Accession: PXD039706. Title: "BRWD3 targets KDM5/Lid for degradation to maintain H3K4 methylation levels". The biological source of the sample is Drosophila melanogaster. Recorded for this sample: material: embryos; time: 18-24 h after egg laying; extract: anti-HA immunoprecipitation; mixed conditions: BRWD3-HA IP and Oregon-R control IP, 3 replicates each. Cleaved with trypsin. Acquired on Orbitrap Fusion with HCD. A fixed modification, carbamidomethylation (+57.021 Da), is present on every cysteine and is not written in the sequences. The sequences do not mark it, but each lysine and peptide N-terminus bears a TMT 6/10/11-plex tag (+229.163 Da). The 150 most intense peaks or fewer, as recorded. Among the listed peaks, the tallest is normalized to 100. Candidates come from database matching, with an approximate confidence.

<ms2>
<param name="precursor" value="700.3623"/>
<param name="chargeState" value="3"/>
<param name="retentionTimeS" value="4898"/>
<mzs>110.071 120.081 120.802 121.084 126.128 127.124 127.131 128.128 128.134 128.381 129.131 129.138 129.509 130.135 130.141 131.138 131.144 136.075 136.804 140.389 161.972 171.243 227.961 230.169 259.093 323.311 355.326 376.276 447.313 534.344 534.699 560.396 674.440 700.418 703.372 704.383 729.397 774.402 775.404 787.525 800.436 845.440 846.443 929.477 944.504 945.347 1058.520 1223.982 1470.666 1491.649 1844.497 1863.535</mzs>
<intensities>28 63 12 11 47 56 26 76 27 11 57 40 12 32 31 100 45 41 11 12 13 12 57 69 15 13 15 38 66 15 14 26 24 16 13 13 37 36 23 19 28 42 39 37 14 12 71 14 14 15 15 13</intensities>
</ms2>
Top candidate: FYYAAVAFENCSAK - 99%
Chemical formula: C92[13C]8H145N19[15N]2O26S | Theoretical neutral mass: 2098.0599 Da | Precursor error: +2.4 ppm | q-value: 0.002 | Organism: Drosophila melanogaster | Measured neutral mass: 2098.065 Da
Identified fragments: tag reporter (131.138), tag reporter (128.128), intact tag (230.169), y2 (447.313), imm(F) (120.081), tag reporter (129.131), tag reporter (127.124), tag reporter (126.128), tag reporter (131.144), b5 (845.440), imm(Y) (136.075), tag reporter (129.138), b5 13C (846.443), y1 (376.276), b4 (774.402), tag reporter (130.135), tag reporter (130.141), tag reporter (128.134), tag reporter (127.131), b4 13C (775.404), y3 (534.344), b6 (944.504), b3 (703.372), imm(F) 13C (121.084)